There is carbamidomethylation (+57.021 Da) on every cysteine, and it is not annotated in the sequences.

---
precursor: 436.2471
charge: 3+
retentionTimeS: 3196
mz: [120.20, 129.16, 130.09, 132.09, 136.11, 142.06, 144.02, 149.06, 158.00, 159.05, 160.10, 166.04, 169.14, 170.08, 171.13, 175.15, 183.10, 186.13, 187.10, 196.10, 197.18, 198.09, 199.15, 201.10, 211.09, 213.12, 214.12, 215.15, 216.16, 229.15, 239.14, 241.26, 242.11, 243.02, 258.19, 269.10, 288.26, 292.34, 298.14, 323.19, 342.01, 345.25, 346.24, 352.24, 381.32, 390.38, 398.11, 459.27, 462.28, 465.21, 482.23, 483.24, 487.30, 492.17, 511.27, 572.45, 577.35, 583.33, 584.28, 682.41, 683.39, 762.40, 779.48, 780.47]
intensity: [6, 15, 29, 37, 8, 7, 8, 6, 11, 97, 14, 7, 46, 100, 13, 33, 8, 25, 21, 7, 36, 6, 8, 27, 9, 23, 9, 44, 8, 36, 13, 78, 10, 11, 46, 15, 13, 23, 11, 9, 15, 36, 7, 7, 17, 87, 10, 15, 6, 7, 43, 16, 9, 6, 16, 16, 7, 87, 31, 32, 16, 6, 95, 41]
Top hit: WVELPVTHGIR
Estimated confidence: high, 99%
Theoretical neutral mass: 1305.7194 Da | Precursor mass error: +0.1 ppm | Intensity explained: 47% | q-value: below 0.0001 | Protein: Phosphoglycerate mutase family protein (MSMEG_1926, A0QTQ4) | Organism: Mycolicibacterium smegmatis | Observed mass: 1305.719 Da
Peak labels: 159.05: imm. W, 175.15: y1, 258.19: a2, 288.26: y2, 292.34: y5++, 342.01: y6++, 345.25: y3, 390.38: y7++, 465.21: y4-NH3, 482.23: y4, 483.24: y4 isotope, 511.27: y9++, 583.33: y5, 584.28: y5 isotope, 682.41: y6, 683.39: y6 isotope, 762.40: y7-NH3, 779.48: y7, 780.47: y7 isotope

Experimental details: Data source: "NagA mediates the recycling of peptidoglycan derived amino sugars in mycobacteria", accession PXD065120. Source species: Mycolicibacterium smegmatis. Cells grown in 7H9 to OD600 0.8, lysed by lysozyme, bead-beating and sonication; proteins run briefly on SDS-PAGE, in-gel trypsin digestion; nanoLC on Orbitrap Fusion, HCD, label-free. Sample details: material: whole cells; medium: Middlebrook 7H9; time: mid-exponential phase (OD600 0.8); genotype: nagA deletion mutant. Peptides were produced with trypsin as the protease. Acquisition instrument: Orbitrap Fusion. Fragments were measured at unit resolution, so match them within 0.5 m/z.